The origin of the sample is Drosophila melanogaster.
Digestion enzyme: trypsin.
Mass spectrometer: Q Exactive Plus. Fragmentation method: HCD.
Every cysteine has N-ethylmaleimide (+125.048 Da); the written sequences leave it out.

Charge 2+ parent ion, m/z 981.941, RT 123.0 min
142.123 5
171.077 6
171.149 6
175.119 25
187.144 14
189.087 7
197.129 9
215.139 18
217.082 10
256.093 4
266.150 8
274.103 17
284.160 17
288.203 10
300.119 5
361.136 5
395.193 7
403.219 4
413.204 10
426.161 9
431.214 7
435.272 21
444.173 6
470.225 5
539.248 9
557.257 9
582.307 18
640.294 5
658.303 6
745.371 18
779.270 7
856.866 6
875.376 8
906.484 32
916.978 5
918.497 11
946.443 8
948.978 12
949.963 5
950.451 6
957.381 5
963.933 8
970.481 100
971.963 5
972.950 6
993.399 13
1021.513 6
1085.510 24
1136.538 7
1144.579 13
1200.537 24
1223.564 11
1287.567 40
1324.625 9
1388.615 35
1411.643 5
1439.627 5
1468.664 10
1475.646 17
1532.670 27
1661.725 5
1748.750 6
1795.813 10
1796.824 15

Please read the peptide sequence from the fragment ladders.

Neutral precursor mass: 1961.867 Da, from m/z 981.941 at charge 2+.

We read the y series from the C-terminus, starting from water plus a proton (19.018):
y1 175.119: +156.101 = R
y2 288.203: +113.084 = L/I
y3 435.272: +147.069 = F
y4 582.307: +147.035 = M(+15.99)
y5 745.371: +163.064 = Y
y7 970.481: +225.110 = a gap that could be P + Q
y8 1085.510: +115.029 = D
y9 1200.537: +115.027 = D
y10 1287.567: +87.030 = S
y11 1388.615: +101.048 = T
y12 1475.646: +87.031 = S
y13 1532.670: +57.024 = G
y14 1661.725: +129.055 = E
y15 1748.750: +87.025 = S
Beyond the last y ion, up to the whole peptide (MH+): 214.12 = a gap that could be L/I + T

Stepping through the b ions from the N-terminus, beginning from a proton (1.007):
b2 215.139: +214.132 = a gap that could be L/I + T
b4 431.214: +216.075 = a gap that could be D + T, or E + S
b 993.399: +562.185 = a gap, left open

So far the sequence reads <214.132>SEGSTSDD<225.110>YM(ox)FLR, with masses in place of the unread parts. Mass does not tell L from I, so L stands for either.

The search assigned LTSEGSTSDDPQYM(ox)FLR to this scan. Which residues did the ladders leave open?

- LT: calculated 214.132, observed 214.132
- PQ: calculated 225.111, observed 225.110
Its calculated mass is 1961.868 Da, and the precursor gives 1961.867.

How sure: secure
What each peak is: [(171.08, "int(TS-H2O)"), (175.12, "y1"), (187.14, "a2"), (189.09, "int(TS)"), (197.13, "b2-H2O"), (215.14, "b2"), (217.08, "int(SE)"), (256.09, "int(SEG-H2O)"), (274.10, "int(SEG)"), (284.16, "b3-H2O"), (288.20, "y2"), (361.14, "int(SEGS)"), (403.22, "a4"), (413.20, "b4-H2O"), (431.21, "b4"), (435.27, "y3"), (470.23, "b5-H2O"), (557.26, "b6-H2O"), (582.31, "y4"), (658.30, "b7-H2O"), (745.37, "y5"), (906.48, "y7-CH4SO"), (970.48, "y7"), (993.40, "b10"), (1021.51, "y8-CH4SO"), (1085.51, "y8"), (1136.54, "y9-CH4SO"), (1200.54, "y9"), (1223.56, "y10-CH4SO"), (1287.57, "y10"), (1324.63, "y11-CH4SO"), (1388.62, "y11"), (1411.64, "y12-CH4SO"), (1468.66, "y13-CH4SO"), (1475.65, "y12"), (1532.67, "y13"), (1661.73, "y14"), (1748.75, "y15")]